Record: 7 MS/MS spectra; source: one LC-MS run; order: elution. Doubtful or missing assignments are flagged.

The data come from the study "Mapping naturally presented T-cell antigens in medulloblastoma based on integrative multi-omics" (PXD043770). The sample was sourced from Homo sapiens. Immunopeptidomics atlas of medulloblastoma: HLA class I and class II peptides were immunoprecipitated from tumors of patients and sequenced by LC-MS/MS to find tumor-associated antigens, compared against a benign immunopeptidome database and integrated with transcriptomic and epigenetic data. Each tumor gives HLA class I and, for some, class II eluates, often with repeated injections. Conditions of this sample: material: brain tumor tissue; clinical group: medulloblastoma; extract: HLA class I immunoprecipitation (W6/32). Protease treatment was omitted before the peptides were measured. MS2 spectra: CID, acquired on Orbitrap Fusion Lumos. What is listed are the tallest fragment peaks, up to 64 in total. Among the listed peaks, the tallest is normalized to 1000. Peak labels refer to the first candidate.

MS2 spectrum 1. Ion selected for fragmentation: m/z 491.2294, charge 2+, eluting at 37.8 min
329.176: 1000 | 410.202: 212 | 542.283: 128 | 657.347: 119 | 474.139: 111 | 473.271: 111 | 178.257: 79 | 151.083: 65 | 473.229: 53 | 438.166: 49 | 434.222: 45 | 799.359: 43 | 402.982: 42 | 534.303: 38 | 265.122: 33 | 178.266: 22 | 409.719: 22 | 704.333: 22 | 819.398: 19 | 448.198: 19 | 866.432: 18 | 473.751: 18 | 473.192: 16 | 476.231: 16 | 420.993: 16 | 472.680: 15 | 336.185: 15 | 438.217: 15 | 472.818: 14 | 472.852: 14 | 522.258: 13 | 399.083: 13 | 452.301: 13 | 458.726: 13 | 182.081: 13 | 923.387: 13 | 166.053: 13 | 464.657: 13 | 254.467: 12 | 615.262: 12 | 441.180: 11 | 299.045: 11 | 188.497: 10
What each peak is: no assignments
Peptide candidates: no peptide assigned

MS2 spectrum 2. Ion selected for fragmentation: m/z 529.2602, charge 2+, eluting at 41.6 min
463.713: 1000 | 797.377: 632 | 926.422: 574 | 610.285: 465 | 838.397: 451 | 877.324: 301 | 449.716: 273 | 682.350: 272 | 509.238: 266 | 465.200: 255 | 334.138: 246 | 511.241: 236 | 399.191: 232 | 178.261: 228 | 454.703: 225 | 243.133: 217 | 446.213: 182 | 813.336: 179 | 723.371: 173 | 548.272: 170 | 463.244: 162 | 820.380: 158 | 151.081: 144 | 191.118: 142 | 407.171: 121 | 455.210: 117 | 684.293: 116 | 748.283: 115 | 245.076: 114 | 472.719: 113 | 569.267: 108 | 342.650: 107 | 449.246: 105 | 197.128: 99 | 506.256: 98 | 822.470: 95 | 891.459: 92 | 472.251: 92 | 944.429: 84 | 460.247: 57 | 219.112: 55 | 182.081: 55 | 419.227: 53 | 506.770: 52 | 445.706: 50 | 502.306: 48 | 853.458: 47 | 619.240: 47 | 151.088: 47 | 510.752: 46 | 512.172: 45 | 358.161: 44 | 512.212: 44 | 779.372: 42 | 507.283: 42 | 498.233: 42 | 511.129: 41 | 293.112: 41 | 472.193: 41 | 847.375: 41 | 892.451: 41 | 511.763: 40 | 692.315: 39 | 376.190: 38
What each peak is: no assignments
Peptide candidates: no reliable match
Seems to contain ions of: AFDLTKTNM(+15.99), charge 2, m/z 528.75; its peaks: 219.112 b2, 334.138 b3, 509.238 y4, 548.272 b5, 610.285 y5, 723.371 y6, 838.397 y7, 891.459 b8

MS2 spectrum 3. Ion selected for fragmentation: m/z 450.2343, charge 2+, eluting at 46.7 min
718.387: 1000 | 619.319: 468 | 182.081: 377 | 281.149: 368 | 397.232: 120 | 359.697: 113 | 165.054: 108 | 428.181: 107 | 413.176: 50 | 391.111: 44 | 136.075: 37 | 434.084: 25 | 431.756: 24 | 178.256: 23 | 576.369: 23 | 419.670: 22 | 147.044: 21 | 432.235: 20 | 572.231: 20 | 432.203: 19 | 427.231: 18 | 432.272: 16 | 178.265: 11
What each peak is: 182.081 y1, 281.149 y2, 619.319 b6, 718.387 b7, 359.697 b7++, 136.075 imm. Y
Peptide candidates:
1. DPVHAVVY | medium, 65%

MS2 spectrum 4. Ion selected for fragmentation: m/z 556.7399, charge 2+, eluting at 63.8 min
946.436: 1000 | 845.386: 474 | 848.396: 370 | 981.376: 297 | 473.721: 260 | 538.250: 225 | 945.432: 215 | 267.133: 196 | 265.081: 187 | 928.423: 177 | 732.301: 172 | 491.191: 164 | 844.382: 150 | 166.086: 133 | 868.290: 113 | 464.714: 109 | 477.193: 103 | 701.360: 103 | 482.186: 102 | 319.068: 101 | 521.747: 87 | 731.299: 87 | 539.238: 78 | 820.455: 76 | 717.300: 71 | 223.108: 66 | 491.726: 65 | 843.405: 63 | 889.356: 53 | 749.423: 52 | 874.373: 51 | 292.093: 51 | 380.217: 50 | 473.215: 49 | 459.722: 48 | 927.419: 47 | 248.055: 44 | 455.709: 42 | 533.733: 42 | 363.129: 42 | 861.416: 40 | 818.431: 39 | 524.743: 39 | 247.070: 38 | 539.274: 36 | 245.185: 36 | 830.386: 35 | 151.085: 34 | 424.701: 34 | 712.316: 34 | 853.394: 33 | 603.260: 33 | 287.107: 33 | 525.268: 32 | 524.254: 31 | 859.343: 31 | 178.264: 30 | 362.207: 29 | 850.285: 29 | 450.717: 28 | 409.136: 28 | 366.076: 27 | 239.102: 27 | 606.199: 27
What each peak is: no assignments
Peptide candidates: not identified

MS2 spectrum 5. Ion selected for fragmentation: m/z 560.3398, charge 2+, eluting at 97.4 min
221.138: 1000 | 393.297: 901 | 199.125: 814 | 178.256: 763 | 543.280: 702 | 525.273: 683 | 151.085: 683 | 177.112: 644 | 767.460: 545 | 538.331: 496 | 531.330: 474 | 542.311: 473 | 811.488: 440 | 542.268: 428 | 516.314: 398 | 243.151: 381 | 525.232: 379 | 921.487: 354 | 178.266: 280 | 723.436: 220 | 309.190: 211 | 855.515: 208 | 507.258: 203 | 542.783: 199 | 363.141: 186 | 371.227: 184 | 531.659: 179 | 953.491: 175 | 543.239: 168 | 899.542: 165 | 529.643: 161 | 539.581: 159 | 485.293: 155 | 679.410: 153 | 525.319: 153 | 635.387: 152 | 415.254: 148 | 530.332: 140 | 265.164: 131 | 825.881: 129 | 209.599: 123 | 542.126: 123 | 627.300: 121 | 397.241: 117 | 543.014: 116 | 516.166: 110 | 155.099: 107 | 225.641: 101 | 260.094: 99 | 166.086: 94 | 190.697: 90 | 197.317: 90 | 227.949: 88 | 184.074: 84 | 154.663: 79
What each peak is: no assignments
Peptide candidates: unassigned

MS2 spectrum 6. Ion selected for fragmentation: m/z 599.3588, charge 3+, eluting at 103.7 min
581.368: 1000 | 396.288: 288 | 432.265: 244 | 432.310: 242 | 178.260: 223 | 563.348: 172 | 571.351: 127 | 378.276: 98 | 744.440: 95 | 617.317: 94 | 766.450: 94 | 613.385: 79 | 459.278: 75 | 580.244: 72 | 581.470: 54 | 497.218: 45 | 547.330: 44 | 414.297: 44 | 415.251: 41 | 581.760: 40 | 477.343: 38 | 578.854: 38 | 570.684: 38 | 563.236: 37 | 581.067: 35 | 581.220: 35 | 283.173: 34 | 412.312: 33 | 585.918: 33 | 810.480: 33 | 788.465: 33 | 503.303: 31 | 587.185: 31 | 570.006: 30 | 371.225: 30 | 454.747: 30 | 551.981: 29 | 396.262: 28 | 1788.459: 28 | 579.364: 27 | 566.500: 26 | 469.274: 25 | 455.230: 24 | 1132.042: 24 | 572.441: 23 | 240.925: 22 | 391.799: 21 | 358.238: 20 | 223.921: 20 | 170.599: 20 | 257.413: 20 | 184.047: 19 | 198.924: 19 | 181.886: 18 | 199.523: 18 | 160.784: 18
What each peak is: no assignments
Peptide candidates: unassigned

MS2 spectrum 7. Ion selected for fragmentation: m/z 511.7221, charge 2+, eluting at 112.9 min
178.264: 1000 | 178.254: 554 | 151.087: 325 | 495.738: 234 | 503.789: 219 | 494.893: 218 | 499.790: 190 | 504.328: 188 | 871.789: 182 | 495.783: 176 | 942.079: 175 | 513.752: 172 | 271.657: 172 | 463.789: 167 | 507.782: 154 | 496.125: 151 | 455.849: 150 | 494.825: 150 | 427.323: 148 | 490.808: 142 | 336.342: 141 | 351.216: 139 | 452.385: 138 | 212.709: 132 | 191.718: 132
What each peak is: no assignments
Peptide candidates: no confident match